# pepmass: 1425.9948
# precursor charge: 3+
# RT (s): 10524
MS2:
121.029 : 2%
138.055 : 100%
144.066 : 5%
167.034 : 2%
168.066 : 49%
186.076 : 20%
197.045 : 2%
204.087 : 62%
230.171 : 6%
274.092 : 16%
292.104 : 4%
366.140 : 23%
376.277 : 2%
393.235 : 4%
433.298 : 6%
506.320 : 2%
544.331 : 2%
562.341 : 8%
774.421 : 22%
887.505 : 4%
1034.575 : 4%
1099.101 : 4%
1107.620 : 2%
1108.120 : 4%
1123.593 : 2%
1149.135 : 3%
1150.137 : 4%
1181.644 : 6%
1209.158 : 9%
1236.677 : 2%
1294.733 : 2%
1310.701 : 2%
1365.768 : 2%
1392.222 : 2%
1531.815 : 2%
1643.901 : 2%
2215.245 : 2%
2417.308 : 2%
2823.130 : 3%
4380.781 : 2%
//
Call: [TMT6plex]-YLGNATAIFFLPDEGK[TMT6plex] with an N-glycan of about 2061 Da, composition not settled, taking the precursor as the M+1 isotope peak (0.90)
Precursor neutral mass: 4274.963 Da
Peak identities: 138.055 [oxonium HexNAc fragment] | 144.066 [oxonium HexNAc fragment] | 168.066 [oxonium HexNAc-2H2O] | 186.076 [oxonium HexNAc-H2O] | 204.087 [oxonium HexNAc] | 230.171 [intact tag] | 366.140 [oxonium HexHexNAc] | 376.277 [y1] | 393.235 [b1] | 433.298 [y2] | 506.320 [b2] | 544.331 [y3-H2O] | 562.341 [y3] | 774.421 [y5] | 887.505 [y6] | 1034.575 [y7] | 1107.620 [Y0^2+] | 1108.120 [Y0^2+ iso1] | 1181.644 [y8] | 1209.158 [Y1^2+] | 1294.733 [y9] | 1310.701 [b10-NH3] | 1365.768 [y10] | 2417.308 [Y1]

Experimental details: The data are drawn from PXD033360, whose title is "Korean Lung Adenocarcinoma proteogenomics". Source species: Homo sapiens. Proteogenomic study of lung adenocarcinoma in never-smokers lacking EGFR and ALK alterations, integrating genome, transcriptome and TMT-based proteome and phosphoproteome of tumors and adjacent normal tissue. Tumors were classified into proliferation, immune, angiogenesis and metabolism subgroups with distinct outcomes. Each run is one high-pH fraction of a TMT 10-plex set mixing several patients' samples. Conditions of this sample: material: lung tissue; clinical group: never-smoker lung adenocarcinoma without EGFR or ALK alteration; extract: tryptic peptides, high-pH reversed-phase fraction, global proteome; fraction: 4. Protease: trypsin. The instrument in this experiment was Q Exactive; ions were fragmented by HCD.